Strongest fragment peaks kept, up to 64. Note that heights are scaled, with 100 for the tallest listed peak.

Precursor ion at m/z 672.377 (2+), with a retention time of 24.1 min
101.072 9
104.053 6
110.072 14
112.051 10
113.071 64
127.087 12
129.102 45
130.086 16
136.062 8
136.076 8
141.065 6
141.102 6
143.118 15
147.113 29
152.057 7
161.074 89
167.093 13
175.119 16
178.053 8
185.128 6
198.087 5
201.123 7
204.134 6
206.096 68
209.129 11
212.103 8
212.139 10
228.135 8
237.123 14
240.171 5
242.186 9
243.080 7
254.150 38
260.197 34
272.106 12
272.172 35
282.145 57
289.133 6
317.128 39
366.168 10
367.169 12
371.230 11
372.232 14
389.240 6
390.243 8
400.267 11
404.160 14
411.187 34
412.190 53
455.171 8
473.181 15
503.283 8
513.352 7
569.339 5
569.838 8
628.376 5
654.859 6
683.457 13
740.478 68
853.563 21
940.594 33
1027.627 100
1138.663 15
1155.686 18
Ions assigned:
y1 +R	175.119
y2 +P	272.172
y3 +K	400.267
y4 +L	513.352
y6 +GL	683.457
y7 +G	740.478
y8 +I	853.563
y9 +S	940.594
y10 +S	1027.627
y11 +Q	1155.686
b2 +[Carbamidomethyl]-MQ	317.128
b3 +S	404.160
y11-NH3	1138.663
y11-H2O²⁺	569.339
y11-NH3²⁺	569.838
b4-H2O	473.181
a1	161.074
a2	289.133
internal-SI	201.123
internal-IGG	228.135
internal-LK	242.186
imm Q	101.072
imm M	104.053
Putative IDs: {"[Carbamidomethyl]-MQSSIGGLLKPR": "80%", "M[Carbamidomethyl]QSSIGGLLKPR": "5%"}
From protein: DNA-directed RNA polymerase subunit alpha (rpoA, A0A177NL99); Residues: 1-12; Measured neutral mass: 1342.739 Da

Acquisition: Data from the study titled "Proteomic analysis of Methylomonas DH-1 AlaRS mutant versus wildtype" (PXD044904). The biological source of the sample is Methylomonas sp. Sample conditions: strain: DH-1; material: cells; medium: nitrate mineral salts medium with 20% methane. Proteins were proteolysed with trypsin. MS/MS on Q Exactive Plus, fragmentation by HCD.